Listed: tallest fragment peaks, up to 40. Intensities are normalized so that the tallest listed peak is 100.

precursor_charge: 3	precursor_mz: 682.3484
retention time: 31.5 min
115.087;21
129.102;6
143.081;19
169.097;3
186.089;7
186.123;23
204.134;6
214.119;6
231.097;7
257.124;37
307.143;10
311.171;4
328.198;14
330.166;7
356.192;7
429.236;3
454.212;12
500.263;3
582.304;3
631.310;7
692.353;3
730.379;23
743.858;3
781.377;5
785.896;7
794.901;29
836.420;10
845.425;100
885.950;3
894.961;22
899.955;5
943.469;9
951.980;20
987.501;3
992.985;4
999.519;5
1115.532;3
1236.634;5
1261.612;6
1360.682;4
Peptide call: AANVTEVVFDRGGFKFCGK
Estimated probability: 0.99
Formula: C92H141N25O26S | Mass error: +1.6 ppm | Matched intensity: 93% | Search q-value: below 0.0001 | From protein: Large ribosomal subunit protein uL18 (rplR, B2UQM6) | Protein positions: 87-105 | Organism: Akkermansia muciniphila | Measured neutral mass: 2044.023 Da | Residues the ladder does not order: F9-D10, R11-F14, G18-K19
Fragment annotation:
115.09  a2+
129.10  y1-H2O+
143.08  b2+
186.09  AN internal
186.12  y2-H2O+
204.13  y2+
214.12  NV internal
231.10  TE internal
257.12  b3+
307.14  y3+
328.20  a4+
330.17  VTE internal
356.19  b4+
429.24  VTEV internal
454.21  y4+
500.26  y9++
582.30  y5+
631.31  y11++
730.38  y13++
785.90  y14-H2O++
794.90  y14++
836.42  y15-H2O++
845.43  y15++
885.95  y16-H2O++
894.96  y16++
943.47  y17-NH3++
951.98  y17++
987.50  y18++
999.52  y9+
1261.61  y11+
1360.68  y12+

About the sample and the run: Sample: Akkermansia muciniphila ATCC BAA-835. The sample: strain: MucT (ATCC BAA-835); material: cells; medium: basal medium; treatment: vehicle control; time: 12 h. Proteins were proteolysed with trypsin. Data were collected with HCD fragmentation on Orbitrap Exploris 480.